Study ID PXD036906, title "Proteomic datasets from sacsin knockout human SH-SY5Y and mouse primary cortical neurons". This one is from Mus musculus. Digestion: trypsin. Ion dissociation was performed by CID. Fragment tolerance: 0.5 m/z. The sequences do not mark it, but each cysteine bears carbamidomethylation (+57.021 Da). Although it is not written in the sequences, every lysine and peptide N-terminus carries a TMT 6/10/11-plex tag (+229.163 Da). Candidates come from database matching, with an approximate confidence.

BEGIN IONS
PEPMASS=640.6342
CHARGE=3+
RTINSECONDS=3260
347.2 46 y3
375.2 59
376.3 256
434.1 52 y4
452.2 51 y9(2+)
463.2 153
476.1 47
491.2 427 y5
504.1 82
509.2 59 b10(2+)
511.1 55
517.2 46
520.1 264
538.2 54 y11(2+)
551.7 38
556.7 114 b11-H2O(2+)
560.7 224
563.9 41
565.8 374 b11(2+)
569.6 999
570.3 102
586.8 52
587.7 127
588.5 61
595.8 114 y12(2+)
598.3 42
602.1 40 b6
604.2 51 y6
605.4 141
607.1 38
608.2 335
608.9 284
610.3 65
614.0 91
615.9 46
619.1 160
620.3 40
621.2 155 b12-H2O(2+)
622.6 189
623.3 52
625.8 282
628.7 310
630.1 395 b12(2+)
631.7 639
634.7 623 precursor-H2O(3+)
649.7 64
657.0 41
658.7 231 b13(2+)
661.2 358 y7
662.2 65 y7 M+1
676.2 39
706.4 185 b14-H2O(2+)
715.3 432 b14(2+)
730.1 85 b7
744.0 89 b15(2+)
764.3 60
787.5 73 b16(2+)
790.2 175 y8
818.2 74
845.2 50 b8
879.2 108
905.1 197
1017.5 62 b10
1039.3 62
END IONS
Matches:
1. GGGGSGQDN(deam)GLEGLGSDGR (0.95)
Precursor error: -0.6 ppm
Bonds covered: 10 of 18
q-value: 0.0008
Protein: U1 small nuclear ribonucleoprotein 70 kDa (Snrnp70, Q62376)
Location: 404-422
Neutral mass: 1918.881 Da